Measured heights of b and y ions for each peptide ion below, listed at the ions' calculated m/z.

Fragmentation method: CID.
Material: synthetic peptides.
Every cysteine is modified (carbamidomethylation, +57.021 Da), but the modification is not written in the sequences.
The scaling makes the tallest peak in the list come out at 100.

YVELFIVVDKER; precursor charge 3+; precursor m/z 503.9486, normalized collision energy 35
263.139,8 [b2+]
373.214,2 [y6++]
392.182,2 [b3+]
429.756,1 [y7++]
432.257,1 [y3+]
559.832,8 [y9++]
624.353,100 [y10++]
646.352,2 [y5+]
673.888,9 [y11++]
745.420,2 [y6+]

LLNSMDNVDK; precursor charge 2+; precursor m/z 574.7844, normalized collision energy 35
227.175,20 [b2+]
262.140,5 [y2+]
341.218,8 [b3+]
361.208,3 [y3+]
404.679,1 [y7++]
428.250,8 [b4+]
461.700,9 [y8++]
475.251,14 [y4+]
518.242,12 [y9++]
559.291,21 [b5+]
590.278,17 [y5+]
674.318,8 [b6+]
721.319,20 [y6+]
788.361,3 [b7+]
808.351,28 [y7+]
887.429,5 [b8+]
922.393,100 [y8+]
1002.456,11 [b9+]
1035.478,5 [y9+]

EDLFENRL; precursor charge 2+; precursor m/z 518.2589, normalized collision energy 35
245.077,11 [b2+]
288.203,12 [y2+]
339.682,27 [y5++]
358.161,11 [b3+]
396.224,14 [y6++]
402.246,67 [y3+]
452.712,20 [b7++]
453.738,6 [y7++]
505.229,11 [b4+]
531.289,100 [y4+]
634.272,5 [b5+]
678.357,53 [y5+]
791.441,13 [y6+]
904.416,4 [b7+]

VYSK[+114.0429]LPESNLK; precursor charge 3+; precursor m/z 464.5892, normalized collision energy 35
147.113,1 [y1+]
187.624,4 [y3++]
260.197,2 [y2+]
263.139,13 [b2+]
295.661,1 [y5++]
344.187,100 [y6++]
350.171,3 [b3+]
353.200,12 [b5++]
374.240,2 [y3+]
400.729,4 [y7++]
401.727,4 [b6++]
521.798,4 [y8++]
565.314,61 [y9++]
590.314,7 [y5+]
592.309,3 [b4+]
623.327,1 [b10++]
646.846,15 [y10++]
687.367,41 [y6+]
705.393,18 [b5+]
800.451,2 [y7+]

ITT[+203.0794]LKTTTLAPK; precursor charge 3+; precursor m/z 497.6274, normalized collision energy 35
215.139,10 [b2+]
244.166,5 [y2+]
265.171,1 [y5++]
315.203,4 [y3+]
315.695,1 [y6++]
366.219,2 [y7++]
380.726,1 [b5++]
428.287,2 [y4+]
430.266,100 [y8++]
431.250,2 [b6++]
481.774,1 [b7++]
486.808,7 [y9++]
529.334,4 [y5+]
588.840,2 [b9++]
630.382,9 [y6+]
638.872,32 [y10++]
672.885,2 [b11++]
689.395,41 [y11++]
731.430,5 [y7+]
760.445,1 [b5+]

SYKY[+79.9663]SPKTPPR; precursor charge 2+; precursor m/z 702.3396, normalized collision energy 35
272.172,3 [y2+]
355.133,1 [b5++]
369.224,95 [y3+]
379.198,4 [b3+]
470.272,45 [y4+]
513.244,8 [y8++]
566.757,1 [b9++]
577.292,100 [y9++]
598.367,6 [y5+]
615.284,3 [b10++]
622.227,51 [b4+]
658.824,9 [y10++]
695.420,43 [y6+]
709.259,14 [b5+]
782.452,57 [y7+]
806.312,4 [b6+]
934.407,34 [b7+]
1025.482,75 [y8+]
1035.455,30 [b8+]
1132.507,1 [b9+]
1153.577,10 [y9+]
1229.560,2 [b10+]

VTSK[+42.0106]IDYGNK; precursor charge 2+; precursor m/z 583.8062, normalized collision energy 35
201.123,15 [b2+]
261.156,4 [y2+]
318.177,17 [y3+]
440.232,22 [y7++]
458.261,14 [b4+]
481.241,40 [y4+]
483.748,100 [y8++]
534.272,35 [y9++]
571.345,34 [b5+]
596.267,58 [y5+]
686.372,29 [b6+]
709.352,63 [y6+]
849.435,16 [b7+]
879.457,17 [y7+]
906.457,5 [b8+]
966.489,97 [y8+]
1020.500,9 [b9+]
1067.537,7 [y9+]

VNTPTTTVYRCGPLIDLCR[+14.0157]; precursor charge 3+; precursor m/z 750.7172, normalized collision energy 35
315.166,5 [b3+]
450.752,4 [y7++]
462.249,3 [y3+]
577.276,7 [y4+]
637.329,5 [y10++]
647.316,1 [b11++]
675.827,3 [b12++]
690.360,5 [y5+]
715.362,2 [b7+]
718.860,10 [y11++]
724.354,2 [b13++]
768.395,5 [y12++]
780.896,3 [b14++]
803.444,1 [y6+]
818.919,8 [y13++]
837.438,5 [b15++]
869.442,5 [y14++]
894.951,2 [b16++]
900.497,4 [y7+]
919.966,6 [y15++]
957.519,1 [y8+]
968.493,100 [y16++]
1019.016,34 [y17++]
1076.038,3 [y18++]
1117.549,1 [y9+]

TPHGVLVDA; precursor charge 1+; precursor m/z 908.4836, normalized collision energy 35
492.257,3 [b5+]
573.324,2 [y6+]
605.341,4 [b6+]
704.409,14 [b7+]
710.383,100 [y7+]
807.436,2 [y8+]
819.436,9 [b8+]

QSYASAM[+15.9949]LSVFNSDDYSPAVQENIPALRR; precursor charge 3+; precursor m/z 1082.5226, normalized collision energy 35
363.243,1 [y6++]
379.161,2 [b3+]
444.304,2 [y3+]
450.198,2 [b4+]
484.785,12 [y8++]
537.230,2 [b5+]
548.815,18 [y9++]
598.349,6 [y10++]
608.267,2 [b6+]
612.394,6 [y5+]
682.394,43 [y12++]
725.478,32 [y6+]
755.303,5 [b7+]
807.442,71 [y14++]
839.521,4 [y7+]
864.955,32 [y15++]
868.387,6 [b8+]
922.469,18 [y16++]
955.419,6 [b9+]
965.984,37 [y17++]
968.564,10 [y8+]
1023.006,28 [y18++]
1054.487,22 [b10+]
1096.622,77 [y9+]
1146.074,49 [y20++]
1189.590,100 [y21++]
1195.691,2 [y10+]
1201.556,4 [b11+]
1246.132,61 [y22++]
1266.728,9 [y11+]
1315.599,6 [b12+]
1319.650,52 [y23++]
1355.169,52 [y24++]
1363.781,4 [y12+]
1398.685,63 [y25++]
1402.631,11 [b13+]
1434.203,45 [y26++]
1450.812,6 [y13+]
1515.735,28 [y27++]
1517.658,5 [b14+]
1536.224,5 [b28++]
1559.251,4 [y28++]
1613.876,1 [y14+]
1632.685,2 [b15+]
1882.780,1 [b17+]

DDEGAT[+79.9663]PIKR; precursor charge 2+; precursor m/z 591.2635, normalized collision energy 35
175.119,5 [y1+]
231.061,6 [b2+]
303.214,9 [y2+]
347.686,1 [y5++]
360.104,6 [b3+]
383.205,1 [y6++]
411.715,32 [y7++]
416.298,2 [y3+]
417.125,3 [b4+]
476.237,26 [y8++]
488.162,7 [b5+]
513.351,64 [y4+]
533.750,100 [y9++]
669.176,2 [b6+]
694.365,12 [y5+]
765.402,5 [y6+]
822.423,15 [y7+]
879.313,2 [b8+]
1007.408,5 [b9+]

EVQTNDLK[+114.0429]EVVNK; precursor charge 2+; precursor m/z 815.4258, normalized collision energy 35
229.118,1 [b2+]
261.156,47 [y2+]
357.177,11 [b3+]
360.224,77 [y3+]
415.740,3 [y6++]
458.225,6 [b4+]
459.293,63 [y4+]
472.282,7 [y7++]
529.796,3 [y8++]
572.267,8 [b5+]
586.283,5 [b9++]
588.335,100 [y5+]
635.817,6 [b10++]
637.341,20 [y10++]
685.352,10 [b11++]
687.294,18 [b6+]
701.370,52 [y11++]
742.373,14 [b12++]
750.904,31 [y12++]
800.378,14 [b7+]
830.473,58 [y6+]
943.557,53 [y7+]
1042.516,34 [b8+]
1058.584,58 [y8+]
1171.559,20 [b9+]
1172.627,63 [y9+]
1270.627,42 [b10+]
1273.675,76 [y10+]
1369.696,49 [b11+]
1401.733,6 [y11+]
1483.739,10 [b12+]

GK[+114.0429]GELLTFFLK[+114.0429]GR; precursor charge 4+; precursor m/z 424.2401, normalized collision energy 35
158.764,1 [y3+++]
175.119,1 [y1+]
232.140,21 [y2+]
237.643,10 [y3++]
243.619,23 [b4++]
294.185,19 [y4++]
300.167,44 [b2+]
328.187,29 [y7+++]
357.188,49 [b3+]
365.882,26 [y8+++]
367.719,29 [y5++]
403.577,15 [y9+++]
407.227,17 [b7++]
441.253,29 [y6++]
465.598,25 [y11+++]
474.278,23 [y3+]
480.761,8 [b8++]
486.231,12 [b4+]
488.273,6 [b11+++]
491.777,100 [y7++]
546.310,6 [y12+++]
548.319,49 [y8++]
554.295,13 [b9++]
587.362,14 [y4+]
599.315,19 [b5+]
604.861,39 [y9++]
610.837,5 [b10++]
697.893,4 [y11++]
712.399,8 [b6+]
734.431,11 [y5+]
813.446,2 [b7+]
881.499,1 [y6+]

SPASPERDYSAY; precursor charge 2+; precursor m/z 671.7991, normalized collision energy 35
253.118,10 [y2+]
256.129,11 [b3+]
340.150,5 [y3+]
343.161,21 [b4+]
387.674,2 [y6++]
420.696,2 [b8++]
440.214,3 [b5+]
452.196,1 [y7++]
500.722,13 [y8++]
502.228,11 [b9++]
503.214,5 [y4+]
544.238,9 [y9++]
545.744,24 [b10++]
569.257,7 [b6+]
579.757,10 [y10++]
581.262,100 [b11++]
618.241,10 [y5+]
628.283,19 [y11++]
725.358,6 [b7+]
774.342,7 [y6+]
840.385,11 [b8+]
903.384,3 [y7+]
1000.437,92 [y8+]
1003.448,29 [b9+]
1087.469,29 [y9+]
1090.480,31 [b10+]
1158.506,11 [y10+]
1161.517,26 [b11+]